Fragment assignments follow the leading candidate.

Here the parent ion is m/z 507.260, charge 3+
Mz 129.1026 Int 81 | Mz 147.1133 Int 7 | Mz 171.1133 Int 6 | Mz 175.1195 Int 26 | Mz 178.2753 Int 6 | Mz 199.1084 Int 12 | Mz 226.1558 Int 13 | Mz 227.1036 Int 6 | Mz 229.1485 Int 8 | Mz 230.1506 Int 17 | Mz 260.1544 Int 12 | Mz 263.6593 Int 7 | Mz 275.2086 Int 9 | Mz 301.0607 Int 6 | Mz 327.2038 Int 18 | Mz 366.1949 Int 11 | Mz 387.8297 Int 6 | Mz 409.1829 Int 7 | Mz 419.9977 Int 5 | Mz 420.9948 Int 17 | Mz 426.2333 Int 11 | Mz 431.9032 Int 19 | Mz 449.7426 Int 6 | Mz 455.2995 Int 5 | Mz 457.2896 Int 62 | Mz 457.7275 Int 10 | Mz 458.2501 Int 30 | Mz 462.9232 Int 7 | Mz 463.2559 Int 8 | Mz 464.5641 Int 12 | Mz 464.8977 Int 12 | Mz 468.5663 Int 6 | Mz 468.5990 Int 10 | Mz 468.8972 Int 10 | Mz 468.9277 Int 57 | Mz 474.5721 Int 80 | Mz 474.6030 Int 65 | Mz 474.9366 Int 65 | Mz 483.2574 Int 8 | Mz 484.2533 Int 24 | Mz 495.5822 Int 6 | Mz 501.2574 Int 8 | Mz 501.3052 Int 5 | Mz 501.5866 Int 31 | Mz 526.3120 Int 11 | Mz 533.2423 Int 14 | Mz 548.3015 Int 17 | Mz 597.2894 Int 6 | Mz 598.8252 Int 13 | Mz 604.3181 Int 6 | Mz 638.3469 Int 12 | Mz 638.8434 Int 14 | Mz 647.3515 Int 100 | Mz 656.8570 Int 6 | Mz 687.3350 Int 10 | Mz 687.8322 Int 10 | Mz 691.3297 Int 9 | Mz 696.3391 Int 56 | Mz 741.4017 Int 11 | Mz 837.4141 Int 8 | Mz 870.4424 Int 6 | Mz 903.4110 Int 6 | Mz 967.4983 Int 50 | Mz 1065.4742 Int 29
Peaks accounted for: int(PT-CO) = 171.1133, y1 = 175.1195, int(PT) = 199.1084, b2 = 226.1558, int(PE) = 227.1036, y4^2+ = 229.1485, int(TK) = 230.1506, y5-H3PO4^2+ = 263.6593, b3 = 327.2038, b4 = 455.2995, y4 = 457.2896, y12^3+ = 464.5641, y12^3+ iso1 = 464.8977, p-H3PO4^3+ = 474.6030, p-H3PO4^3+ iso1 = 474.9366, b9-H3PO4^2+ = 483.2574, y9-H3PO4^2+ = 484.2533, p-H2O^3+ = 501.2574, p-NH3^3+ = 501.5866, y5-H3PO4 = 526.3120, y9^2+ = 533.2423, y10-H3PO4^2+ = 548.3015, y10^2+ = 597.2894, y11-H3PO4^2+ = 598.8252, y12-H3PO4^2+ = 647.3515, y12-H2O^2+ = 687.3350, y12-NH3^2+ = 687.8322, y12^2+ = 696.3391, y7-H3PO4 = 741.4017, y8-H3PO4 = 870.4424, y9-H3PO4 = 967.4983, y9 = 1065.4742
Top hit: KPTKPESQS(+79.97)PGKR 0.98
Calculated monoisotopic mass: 1518.7556 Da; Neutral mass: 1518.758 Da; Residues the ladder does not order: P5-S9, P10-K12

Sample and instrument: The study's record names Saccharomyces cerevisiae and Homo sapiens. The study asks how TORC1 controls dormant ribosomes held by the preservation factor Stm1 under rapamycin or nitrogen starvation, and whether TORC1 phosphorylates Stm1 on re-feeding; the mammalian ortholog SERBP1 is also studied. Experimental condition: extract: phosphopeptides (Fe(III)-IMAC enrichment). The instrument in this experiment was Orbitrap Fusion Lumos.